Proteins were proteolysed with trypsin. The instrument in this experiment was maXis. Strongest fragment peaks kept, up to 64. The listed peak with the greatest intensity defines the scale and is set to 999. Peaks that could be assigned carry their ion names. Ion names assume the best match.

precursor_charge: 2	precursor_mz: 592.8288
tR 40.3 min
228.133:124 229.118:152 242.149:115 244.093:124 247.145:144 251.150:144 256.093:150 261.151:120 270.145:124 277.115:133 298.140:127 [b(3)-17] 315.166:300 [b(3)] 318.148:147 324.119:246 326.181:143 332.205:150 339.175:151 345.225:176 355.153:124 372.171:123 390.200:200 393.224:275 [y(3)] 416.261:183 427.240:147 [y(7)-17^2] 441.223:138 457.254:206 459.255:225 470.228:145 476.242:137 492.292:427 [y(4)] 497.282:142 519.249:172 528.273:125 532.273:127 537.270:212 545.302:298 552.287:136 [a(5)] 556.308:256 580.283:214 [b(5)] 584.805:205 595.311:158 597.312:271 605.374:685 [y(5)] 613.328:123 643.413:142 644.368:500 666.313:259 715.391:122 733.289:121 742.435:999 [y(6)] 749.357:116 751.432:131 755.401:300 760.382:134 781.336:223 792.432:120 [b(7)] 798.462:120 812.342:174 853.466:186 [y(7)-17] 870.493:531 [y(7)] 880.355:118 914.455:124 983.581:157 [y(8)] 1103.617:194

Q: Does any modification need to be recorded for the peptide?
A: No, none.

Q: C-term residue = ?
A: Arginine (R)

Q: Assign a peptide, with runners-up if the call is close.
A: SNLQHLVFAR (99%)

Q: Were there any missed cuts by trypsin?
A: No.